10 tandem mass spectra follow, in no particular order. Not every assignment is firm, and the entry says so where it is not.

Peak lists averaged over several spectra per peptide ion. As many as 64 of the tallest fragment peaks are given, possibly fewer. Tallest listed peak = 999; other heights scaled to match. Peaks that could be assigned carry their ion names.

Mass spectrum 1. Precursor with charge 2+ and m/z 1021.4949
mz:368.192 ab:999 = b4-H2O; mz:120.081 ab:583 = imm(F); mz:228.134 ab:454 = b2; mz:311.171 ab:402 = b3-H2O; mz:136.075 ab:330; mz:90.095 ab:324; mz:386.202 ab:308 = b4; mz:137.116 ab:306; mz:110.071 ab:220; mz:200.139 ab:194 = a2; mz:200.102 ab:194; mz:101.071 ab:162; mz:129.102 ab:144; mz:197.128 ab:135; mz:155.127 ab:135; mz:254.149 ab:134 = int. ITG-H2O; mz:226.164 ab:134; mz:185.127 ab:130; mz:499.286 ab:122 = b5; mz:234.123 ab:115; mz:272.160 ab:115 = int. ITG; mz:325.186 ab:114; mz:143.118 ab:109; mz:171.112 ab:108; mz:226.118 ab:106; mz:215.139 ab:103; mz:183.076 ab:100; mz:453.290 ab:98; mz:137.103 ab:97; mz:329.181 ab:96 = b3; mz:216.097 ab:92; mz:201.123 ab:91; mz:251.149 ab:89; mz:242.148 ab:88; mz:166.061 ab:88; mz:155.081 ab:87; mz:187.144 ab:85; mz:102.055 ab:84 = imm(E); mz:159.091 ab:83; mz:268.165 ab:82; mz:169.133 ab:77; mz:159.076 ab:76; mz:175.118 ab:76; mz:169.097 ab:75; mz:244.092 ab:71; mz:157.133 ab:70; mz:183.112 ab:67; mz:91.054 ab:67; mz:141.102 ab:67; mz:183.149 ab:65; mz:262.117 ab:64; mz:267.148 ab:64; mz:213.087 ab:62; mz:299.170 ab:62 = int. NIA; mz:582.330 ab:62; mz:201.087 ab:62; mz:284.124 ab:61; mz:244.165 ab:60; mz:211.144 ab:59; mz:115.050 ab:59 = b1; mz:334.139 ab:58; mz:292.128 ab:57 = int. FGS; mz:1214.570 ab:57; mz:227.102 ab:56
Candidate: [Carbamyl]-AITGIFFGSDTGNTENIAK[Carbamyl]
Confidence in the match: probable, 90%
Bond coverage: 5 of 18

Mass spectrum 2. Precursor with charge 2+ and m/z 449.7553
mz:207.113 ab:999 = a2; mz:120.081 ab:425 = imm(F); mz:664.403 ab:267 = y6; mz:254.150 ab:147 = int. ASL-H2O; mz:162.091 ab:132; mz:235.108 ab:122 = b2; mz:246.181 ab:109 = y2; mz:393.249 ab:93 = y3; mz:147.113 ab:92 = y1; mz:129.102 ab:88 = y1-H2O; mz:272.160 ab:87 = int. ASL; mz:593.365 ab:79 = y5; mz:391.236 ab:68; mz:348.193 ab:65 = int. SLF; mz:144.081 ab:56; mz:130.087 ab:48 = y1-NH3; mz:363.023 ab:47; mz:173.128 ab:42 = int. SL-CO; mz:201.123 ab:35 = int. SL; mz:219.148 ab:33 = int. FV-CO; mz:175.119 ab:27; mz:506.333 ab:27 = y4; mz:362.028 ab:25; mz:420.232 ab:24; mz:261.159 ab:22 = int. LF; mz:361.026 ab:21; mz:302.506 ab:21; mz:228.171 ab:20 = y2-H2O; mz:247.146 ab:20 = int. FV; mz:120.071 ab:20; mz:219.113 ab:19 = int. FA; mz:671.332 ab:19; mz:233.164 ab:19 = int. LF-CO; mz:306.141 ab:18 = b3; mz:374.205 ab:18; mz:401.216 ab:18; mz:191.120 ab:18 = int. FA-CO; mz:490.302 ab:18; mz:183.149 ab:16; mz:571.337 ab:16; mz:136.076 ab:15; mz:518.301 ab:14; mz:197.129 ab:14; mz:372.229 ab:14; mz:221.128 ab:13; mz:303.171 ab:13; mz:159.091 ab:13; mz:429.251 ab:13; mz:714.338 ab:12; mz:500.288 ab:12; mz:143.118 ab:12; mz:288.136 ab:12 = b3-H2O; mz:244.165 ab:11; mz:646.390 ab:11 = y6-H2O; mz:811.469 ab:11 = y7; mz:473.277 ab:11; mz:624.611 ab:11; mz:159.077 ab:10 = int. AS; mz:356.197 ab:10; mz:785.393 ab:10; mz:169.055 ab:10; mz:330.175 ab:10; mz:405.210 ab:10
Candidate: SFASLFVK
Confidence in the match: confident, 99%
Bond coverage: 7 of 7

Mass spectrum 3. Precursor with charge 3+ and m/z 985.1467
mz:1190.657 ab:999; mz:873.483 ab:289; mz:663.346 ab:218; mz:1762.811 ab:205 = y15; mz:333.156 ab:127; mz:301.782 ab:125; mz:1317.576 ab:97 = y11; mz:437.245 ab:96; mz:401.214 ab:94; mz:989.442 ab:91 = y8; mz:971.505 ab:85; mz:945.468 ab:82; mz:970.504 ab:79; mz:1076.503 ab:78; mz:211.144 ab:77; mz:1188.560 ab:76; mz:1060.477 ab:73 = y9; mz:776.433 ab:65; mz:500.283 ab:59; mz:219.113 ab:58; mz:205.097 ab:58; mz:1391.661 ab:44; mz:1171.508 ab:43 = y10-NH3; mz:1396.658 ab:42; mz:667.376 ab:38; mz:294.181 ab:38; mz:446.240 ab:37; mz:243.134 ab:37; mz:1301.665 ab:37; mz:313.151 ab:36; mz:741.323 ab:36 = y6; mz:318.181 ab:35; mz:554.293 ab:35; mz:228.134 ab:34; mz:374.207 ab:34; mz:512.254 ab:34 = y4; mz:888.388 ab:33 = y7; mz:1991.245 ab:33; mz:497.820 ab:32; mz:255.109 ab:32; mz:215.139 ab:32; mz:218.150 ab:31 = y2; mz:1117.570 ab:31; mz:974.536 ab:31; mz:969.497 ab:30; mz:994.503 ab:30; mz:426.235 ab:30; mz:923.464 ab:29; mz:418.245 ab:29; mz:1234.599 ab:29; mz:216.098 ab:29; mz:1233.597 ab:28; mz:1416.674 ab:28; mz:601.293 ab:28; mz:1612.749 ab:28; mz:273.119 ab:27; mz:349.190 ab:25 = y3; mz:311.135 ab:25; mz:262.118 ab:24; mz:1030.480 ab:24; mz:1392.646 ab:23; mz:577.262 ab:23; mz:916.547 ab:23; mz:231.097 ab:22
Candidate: VLPS[Phospho]WRPDK[Dimethyl:2H(4)]AFNIEQATFNDYMAK
Confidence in the match: probable, 90%
Bond coverage: 9 of 23

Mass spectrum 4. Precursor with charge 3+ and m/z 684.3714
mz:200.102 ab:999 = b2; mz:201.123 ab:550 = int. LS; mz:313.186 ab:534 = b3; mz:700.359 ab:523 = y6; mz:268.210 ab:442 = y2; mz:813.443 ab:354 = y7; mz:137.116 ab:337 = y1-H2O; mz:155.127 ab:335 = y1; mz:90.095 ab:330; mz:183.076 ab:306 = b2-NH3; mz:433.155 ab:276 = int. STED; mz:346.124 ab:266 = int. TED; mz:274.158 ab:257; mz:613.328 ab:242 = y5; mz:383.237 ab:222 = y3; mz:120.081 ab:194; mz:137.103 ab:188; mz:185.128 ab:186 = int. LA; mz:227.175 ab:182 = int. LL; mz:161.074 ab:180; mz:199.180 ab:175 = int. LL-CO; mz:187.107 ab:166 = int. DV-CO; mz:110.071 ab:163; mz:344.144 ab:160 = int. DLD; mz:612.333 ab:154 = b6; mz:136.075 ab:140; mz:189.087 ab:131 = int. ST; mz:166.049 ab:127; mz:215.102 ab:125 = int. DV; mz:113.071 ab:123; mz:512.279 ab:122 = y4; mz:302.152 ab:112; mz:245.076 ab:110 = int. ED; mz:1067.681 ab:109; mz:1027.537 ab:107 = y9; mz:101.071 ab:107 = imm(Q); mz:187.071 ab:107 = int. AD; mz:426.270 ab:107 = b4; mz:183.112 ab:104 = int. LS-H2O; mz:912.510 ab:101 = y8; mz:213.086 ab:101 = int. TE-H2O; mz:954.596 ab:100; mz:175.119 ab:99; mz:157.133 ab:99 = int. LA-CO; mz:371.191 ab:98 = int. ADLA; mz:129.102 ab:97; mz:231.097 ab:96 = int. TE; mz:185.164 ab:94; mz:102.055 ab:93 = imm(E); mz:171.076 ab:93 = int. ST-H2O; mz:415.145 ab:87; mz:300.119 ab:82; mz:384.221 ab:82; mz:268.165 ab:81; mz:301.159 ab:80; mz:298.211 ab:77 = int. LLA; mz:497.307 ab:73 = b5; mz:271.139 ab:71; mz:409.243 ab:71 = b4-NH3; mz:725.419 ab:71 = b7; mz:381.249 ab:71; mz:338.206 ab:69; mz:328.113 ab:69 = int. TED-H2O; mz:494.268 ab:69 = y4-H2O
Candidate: AQLLADLADLDVLSTEDLK[Label:13C(6)15N(2)]
Confidence in the match: confident, 99%
Bond coverage: 15 of 18

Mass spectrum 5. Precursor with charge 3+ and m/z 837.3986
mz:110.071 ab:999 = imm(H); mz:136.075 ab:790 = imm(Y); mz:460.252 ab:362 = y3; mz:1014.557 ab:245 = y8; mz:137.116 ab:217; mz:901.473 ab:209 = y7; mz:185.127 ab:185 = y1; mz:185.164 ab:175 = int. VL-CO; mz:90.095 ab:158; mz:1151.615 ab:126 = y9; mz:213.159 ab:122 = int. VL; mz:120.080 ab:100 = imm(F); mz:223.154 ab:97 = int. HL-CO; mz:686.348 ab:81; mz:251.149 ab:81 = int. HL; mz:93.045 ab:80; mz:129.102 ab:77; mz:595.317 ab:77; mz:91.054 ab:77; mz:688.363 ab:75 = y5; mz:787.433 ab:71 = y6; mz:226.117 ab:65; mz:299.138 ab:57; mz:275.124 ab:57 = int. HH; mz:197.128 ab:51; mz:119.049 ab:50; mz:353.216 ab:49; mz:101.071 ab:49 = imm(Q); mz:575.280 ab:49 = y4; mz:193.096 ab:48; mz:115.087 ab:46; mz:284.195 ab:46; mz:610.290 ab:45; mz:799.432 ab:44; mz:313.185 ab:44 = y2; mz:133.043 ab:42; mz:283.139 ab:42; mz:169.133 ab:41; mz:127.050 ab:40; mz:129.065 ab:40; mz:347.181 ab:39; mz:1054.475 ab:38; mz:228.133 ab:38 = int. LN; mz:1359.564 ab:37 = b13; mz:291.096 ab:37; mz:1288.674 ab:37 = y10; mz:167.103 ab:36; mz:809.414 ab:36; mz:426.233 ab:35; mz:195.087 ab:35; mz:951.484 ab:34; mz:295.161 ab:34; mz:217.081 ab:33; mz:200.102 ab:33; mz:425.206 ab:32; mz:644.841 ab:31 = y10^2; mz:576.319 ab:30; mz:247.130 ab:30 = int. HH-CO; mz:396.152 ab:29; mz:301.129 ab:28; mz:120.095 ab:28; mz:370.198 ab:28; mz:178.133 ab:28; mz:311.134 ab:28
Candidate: GDYGGYK[Label:13C(6)15N(2)]DDSGVHHLNVLDFQR[Label:13C(6)15N(4)]
Confidence in the match: probable, 90%
Bond coverage: 10 of 21

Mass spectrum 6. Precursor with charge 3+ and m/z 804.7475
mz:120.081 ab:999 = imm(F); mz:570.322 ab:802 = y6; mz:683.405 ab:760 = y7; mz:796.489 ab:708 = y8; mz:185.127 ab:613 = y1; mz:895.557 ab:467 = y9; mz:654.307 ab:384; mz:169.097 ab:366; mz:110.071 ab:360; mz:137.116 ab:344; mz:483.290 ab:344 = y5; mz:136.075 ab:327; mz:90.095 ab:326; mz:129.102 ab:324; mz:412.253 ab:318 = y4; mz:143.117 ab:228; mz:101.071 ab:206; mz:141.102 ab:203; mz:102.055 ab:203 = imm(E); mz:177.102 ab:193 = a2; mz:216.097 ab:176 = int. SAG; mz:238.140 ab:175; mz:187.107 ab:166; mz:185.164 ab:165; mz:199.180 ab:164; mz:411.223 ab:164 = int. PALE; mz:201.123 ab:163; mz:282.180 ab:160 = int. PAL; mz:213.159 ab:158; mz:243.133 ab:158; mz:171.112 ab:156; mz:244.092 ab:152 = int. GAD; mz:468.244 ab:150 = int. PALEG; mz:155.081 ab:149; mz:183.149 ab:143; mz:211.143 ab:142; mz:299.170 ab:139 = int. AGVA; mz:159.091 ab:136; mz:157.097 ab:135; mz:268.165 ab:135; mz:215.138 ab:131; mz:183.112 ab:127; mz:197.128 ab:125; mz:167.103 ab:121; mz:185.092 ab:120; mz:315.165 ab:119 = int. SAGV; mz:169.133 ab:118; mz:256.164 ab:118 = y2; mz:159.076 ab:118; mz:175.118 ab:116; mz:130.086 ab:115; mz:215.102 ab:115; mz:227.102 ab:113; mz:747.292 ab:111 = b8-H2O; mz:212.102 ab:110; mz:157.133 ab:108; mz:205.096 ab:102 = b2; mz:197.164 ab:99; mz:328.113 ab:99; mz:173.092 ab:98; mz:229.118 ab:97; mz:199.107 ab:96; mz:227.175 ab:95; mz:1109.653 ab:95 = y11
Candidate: GFSGEDATPALEGADVVLISAGVAR[Label:13C(6)15N(4)]
Confidence in the match: probable, 90%
Bond coverage: 10 of 24

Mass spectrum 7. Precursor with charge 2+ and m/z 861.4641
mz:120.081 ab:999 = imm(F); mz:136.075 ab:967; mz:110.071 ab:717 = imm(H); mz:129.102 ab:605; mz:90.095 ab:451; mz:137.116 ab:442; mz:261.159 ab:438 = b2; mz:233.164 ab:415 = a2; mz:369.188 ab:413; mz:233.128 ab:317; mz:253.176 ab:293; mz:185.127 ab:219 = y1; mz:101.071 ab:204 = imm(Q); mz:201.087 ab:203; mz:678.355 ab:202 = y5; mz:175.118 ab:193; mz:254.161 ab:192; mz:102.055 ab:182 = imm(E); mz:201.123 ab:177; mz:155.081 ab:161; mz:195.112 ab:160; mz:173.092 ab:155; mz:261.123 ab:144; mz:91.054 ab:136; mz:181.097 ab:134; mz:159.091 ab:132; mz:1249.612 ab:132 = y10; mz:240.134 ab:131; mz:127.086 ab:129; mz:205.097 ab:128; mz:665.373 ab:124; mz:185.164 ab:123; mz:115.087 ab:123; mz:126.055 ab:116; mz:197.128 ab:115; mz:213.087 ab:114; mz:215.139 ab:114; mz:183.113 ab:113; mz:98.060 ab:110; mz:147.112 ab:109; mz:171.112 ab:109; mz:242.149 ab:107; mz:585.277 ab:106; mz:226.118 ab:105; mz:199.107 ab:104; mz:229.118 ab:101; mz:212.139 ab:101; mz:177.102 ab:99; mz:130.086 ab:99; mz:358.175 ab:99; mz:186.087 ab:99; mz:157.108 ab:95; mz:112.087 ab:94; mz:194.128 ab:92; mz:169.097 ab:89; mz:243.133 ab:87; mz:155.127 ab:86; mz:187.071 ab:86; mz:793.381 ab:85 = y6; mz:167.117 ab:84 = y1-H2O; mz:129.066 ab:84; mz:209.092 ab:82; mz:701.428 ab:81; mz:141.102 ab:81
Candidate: FLLVTQNIDNLHER[Label:13C(6)15N(4)]
Confidence in the match: probable, 90%
Bond coverage: 5 of 13

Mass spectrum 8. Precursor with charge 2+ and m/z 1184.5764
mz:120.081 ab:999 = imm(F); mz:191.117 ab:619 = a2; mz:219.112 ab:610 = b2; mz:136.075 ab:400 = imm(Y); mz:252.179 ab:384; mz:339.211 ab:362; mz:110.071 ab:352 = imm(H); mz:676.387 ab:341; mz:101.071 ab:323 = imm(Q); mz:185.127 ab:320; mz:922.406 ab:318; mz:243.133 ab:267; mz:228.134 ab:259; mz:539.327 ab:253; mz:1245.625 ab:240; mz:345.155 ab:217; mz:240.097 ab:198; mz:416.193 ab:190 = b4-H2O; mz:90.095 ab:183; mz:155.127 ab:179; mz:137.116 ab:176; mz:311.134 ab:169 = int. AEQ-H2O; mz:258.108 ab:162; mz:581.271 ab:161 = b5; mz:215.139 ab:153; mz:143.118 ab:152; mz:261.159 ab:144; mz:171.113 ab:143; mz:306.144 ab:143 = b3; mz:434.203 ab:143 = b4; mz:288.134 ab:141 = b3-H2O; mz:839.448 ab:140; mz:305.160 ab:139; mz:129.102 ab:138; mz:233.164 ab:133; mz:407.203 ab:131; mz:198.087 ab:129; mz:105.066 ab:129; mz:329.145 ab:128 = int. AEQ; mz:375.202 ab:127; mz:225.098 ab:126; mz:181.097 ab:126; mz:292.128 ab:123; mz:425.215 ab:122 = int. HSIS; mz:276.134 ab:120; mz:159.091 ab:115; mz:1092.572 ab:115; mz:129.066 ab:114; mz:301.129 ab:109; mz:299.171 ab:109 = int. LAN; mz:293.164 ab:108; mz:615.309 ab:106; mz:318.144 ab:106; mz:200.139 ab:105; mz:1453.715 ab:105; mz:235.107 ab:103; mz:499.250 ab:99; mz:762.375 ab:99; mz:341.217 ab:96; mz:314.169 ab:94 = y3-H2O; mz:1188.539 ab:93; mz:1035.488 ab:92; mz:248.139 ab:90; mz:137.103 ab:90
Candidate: AFSQFLN[Deamidated]LANTAEQYHSISPK[Deamidated]
Confidence in the match: unlikely, 25%
Not ruled out: AFSQFLNLAN[Deamidated]TAEQYHSISPK[Deamidated] [unlikely, 20%]; AFSQFLNLANTAEQ[Deamidated]YHSISPK[Deamidated] [unlikely, 15%]

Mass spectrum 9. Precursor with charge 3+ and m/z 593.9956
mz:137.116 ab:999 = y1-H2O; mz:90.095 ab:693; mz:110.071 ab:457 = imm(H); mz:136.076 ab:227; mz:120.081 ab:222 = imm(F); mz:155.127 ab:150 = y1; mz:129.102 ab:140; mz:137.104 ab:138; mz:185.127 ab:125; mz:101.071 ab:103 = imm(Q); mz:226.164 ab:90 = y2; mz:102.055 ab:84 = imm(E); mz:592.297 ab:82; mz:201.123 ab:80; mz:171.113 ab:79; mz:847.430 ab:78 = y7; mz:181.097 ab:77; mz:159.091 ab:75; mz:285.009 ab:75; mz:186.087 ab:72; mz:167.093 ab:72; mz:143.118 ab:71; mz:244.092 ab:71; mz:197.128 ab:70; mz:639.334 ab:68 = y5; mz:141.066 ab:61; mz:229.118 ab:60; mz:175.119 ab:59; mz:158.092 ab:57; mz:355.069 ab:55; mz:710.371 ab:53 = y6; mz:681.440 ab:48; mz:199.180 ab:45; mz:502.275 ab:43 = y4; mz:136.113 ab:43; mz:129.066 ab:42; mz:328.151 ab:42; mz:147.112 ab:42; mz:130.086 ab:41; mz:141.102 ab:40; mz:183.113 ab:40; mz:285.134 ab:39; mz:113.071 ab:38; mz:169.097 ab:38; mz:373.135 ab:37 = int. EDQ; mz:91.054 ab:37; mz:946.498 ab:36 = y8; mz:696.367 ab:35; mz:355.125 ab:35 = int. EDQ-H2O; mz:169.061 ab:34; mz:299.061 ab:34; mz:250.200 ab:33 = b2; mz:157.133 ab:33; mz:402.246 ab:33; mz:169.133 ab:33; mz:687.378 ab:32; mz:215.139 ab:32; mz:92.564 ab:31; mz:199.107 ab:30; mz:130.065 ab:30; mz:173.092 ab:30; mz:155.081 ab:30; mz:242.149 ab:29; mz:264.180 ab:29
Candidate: IK[Label:13C(6)15N(2)]VEDQLVHAHFEAK[Label:13C(6)15N(2)]
Confidence in the match: confident, 99%
Bond coverage: 8 of 14

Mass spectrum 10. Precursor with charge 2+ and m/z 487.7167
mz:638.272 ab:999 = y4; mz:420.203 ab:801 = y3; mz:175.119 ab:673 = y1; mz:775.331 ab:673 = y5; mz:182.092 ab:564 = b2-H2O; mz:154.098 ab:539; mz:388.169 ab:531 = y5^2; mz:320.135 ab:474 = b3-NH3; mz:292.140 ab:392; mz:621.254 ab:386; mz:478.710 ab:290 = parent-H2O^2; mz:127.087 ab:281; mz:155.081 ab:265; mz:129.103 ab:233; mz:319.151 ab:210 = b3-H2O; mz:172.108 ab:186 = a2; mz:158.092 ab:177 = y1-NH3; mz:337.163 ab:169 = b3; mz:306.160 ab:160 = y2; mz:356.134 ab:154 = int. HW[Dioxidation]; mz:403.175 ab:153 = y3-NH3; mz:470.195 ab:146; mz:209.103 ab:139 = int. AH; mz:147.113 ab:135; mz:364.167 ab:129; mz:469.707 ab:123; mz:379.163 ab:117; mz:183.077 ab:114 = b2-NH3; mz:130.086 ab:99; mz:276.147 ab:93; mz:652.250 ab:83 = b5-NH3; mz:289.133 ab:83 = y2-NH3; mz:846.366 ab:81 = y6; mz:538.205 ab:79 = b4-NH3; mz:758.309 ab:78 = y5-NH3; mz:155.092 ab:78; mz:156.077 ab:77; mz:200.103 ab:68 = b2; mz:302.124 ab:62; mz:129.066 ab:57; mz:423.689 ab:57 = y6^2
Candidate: QAHW[Dioxidation]NMR
Confidence in the match: confident, 99%
Bond coverage: 6 of 6

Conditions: Sample species: Escherichia coli. Fragmentation mode: HCD.